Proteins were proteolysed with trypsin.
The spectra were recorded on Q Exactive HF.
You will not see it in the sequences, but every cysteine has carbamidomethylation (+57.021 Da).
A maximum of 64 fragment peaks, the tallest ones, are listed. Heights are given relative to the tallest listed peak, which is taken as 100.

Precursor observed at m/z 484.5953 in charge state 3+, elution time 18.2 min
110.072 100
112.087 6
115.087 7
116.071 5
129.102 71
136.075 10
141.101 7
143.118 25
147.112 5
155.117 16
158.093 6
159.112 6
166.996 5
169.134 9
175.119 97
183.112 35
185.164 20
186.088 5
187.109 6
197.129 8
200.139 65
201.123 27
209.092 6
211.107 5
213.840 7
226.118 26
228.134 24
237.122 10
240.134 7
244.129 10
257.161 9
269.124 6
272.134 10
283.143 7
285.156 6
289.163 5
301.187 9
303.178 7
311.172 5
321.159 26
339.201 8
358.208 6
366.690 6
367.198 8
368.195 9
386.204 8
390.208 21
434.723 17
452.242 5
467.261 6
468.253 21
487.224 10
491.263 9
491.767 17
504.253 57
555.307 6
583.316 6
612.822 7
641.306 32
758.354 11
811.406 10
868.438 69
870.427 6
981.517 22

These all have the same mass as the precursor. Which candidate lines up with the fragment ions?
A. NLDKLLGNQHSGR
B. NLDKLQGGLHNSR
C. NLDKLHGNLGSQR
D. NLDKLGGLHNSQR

The answer is D, NLDKLGGLHNSQR.

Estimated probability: 0.99
Ion assignments:
110.072  imm. H
112.087  imm. R-NH3
158.093  y1-NH3
175.119  y1
200.139  a2
211.107  b2-NH3
228.134  b2
244.129  internal DK
303.178  y2
321.159  y5++
390.208  y3
434.723  y8++
487.224  y4-NH3
491.263  y9++
504.253  y4
555.307  y10++
612.822  y11++
641.306  y5
811.406  y7
868.438  y8
981.517  y9